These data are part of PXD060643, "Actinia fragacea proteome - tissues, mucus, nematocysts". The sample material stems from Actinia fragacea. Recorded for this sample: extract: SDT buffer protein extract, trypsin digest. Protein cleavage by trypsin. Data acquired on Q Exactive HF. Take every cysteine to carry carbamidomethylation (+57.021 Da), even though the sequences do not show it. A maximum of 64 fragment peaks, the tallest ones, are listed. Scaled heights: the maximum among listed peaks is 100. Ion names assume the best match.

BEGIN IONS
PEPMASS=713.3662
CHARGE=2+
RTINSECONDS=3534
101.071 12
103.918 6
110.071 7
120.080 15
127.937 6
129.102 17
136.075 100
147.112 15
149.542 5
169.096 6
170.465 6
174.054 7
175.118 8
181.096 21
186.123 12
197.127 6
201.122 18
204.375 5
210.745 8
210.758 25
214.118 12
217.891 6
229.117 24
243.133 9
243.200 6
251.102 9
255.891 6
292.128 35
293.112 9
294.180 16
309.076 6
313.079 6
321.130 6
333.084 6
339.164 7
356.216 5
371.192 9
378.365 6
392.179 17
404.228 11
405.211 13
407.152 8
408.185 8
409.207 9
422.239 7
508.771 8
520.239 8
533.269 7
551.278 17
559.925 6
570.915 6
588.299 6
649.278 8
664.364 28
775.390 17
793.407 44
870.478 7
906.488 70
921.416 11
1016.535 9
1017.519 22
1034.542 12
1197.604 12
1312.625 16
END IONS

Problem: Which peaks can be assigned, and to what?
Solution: 101.071 immonium Q, 120.080 immonium F, 129.102 y1-18, 136.075 immonium Y, 147.112 y1, 201.122 a2, 229.117 b2, 243.133 internal LE, 292.128 internal YQ, 294.180 y2, 356.216 internal LEI, 371.192 internal QLE, 392.179 b3, 404.228 y3-18, 405.211 y3-17, 407.152 internal DYQ, 422.239 y3, 508.771 y8-18(2+), 520.239 b4, 533.269 y4-18, 551.278 y4, 664.364 y5, 775.390 y6-18, 793.407 y6, 906.488 y7, 1016.535 y8-18, 1017.519 y8-17, 1034.542 y8, 1197.604 y9, 1312.625 y10

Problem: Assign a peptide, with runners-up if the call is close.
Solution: LDYQLEIEQFK
Confidence in the match: 99%

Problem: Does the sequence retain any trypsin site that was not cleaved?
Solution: None.

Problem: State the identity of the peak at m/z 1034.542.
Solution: The peak at m/z 1034.542 belongs to y8, i.e. the last 8 residues (QLEIEQFK), charge 1+.

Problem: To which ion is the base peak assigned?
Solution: The peak at m/z 136.075 belongs to immonium Y, i.e. the immonium ion of tyrosine.